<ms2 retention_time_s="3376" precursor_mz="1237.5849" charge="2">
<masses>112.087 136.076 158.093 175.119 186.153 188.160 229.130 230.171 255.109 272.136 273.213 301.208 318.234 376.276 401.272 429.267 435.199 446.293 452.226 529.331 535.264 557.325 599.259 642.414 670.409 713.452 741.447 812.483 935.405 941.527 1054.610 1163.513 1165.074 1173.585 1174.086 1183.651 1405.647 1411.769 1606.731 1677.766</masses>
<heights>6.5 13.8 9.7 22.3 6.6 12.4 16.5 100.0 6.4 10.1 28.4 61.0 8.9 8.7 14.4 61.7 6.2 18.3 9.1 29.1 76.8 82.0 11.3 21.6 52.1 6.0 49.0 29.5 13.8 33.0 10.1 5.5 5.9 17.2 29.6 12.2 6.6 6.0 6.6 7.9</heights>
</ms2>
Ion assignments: {"175.119": "y1 +R", "452.226": "y3 +YN", "599.259": "y4 +M[Oxidation]", "301.208": "b1 +[TMT6plex]-A", "429.267": "b2 +Q", "557.325": "b3 +Q", "670.409": "b4 +L", "741.447": "b5 +A", "812.483": "b6 +A", "941.527": "b7 +E", "1054.610": "b8 +L", "1183.651": "b9 +E", "1411.769": "b11 +VE", "158.093": "y1-NH3", "272.136": "y2-NH3", "435.199": "y3-NH3", "535.264": "y4-CH4SO", "273.213": "a1", "401.272": "a2", "529.331": "a3", "642.414": "a4", "713.452": "a5", "112.087": "Imm-R-NH3", "136.076": "Imm-Y", "230.171": "whole tag"}
Best candidate: [TMT6plex]-AQQLAAELEVEM[Oxidation]MADM[Oxidation]YNR (tentative, 50%); [TMT6plex]-AQQLAAELEVEMM[Oxidation]ADM[Oxidation]YNR (tentative, 45%)
Taxon: Mus musculus
Measured neutral mass: 2473.155 Da

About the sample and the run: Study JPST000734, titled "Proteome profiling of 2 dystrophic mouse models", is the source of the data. Taxonomy: Mus musculus. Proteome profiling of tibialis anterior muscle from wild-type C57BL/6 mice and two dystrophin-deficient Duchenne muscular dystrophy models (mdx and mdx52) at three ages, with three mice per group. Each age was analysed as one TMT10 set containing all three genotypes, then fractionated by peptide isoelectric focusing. Sample conditions: strain: C57BL/6 background; material: tibialis anterior muscle; health: mixed: healthy and Duchenne muscular dystrophy models; multiplexed genotypes: wild type, mdx, mdx52 (3 mice each); fraction: IEF fraction 18. Digest: trypsin. The mass spectrometer used was Q Exactive, with HCD as the fragmentation method.